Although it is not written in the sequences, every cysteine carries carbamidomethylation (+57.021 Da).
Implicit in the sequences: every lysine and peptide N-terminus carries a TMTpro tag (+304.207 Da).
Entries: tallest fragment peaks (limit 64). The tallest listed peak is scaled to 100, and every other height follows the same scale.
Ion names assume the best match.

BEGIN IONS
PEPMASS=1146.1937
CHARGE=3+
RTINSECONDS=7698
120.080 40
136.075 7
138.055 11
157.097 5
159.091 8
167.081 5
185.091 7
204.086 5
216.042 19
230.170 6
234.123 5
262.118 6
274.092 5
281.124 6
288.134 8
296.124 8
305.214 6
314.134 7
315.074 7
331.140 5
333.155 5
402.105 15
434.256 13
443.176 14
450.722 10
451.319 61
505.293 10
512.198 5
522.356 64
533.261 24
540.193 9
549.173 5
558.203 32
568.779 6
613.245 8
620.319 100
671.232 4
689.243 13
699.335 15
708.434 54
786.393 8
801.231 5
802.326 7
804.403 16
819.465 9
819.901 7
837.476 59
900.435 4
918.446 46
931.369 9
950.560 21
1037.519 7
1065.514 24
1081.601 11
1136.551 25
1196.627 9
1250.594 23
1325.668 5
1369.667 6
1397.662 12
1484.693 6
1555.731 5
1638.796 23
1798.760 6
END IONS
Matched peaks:
451.319: y1
522.356: y2
708.434: y3
837.476: y4
950.560: y5
1081.601: y6
1196.627: y7
1325.668: y8
1638.796: y11
819.901: y11²⁺
434.256: b1
505.293: b2
620.319: b3
804.403: b5
918.446: b6
1065.514: b7
1136.551: b8
1250.594: b9
1397.662: b10
1484.693: b11
1555.731: b12
1798.760: b13
819.465: y4-H2O
786.393: b5-H2O
900.435: b6-H2O
1037.519: a7
1369.667: a10
157.097: int PS-CO
167.081: int PS-H2O
185.091: int PS
234.123: int NF-CO
262.118: int NF
296.124: int PSE-H2O
314.134: int PSE
315.074: int AY[+79.9663]
333.155: int NFA
402.105: int SAY[+79.9663]
443.176: int PSEE
549.173: int FSAY[+79.9663]
558.203: int PSEED
689.243: int PSEEDM
120.080: immonium F
136.075: immonium Y
159.091: immonium W
216.042: immonium Y(ph)
305.214: intact tag
Likeliest peptide: EADPSNFANFSAY[+79.9663]PSEEDMIEWAK
Confidence: 0.99
Elemental formula: C138[13C]14H221N30[15N]4O52PS
Error: +2.6 ppm
Share of listed intensity explained: 85%
Backbone bonds with an ion: 20 of 23
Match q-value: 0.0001

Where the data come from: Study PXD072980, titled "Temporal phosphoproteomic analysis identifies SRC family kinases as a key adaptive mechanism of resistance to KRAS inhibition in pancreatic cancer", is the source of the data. The biological material was derived from Homo sapiens. Experimental condition: strain: Panc 04.03; material: pancreatic cancer cells. Peptides were produced with trypsin as the protease. These are HCD spectra acquired on Orbitrap Exploris 480.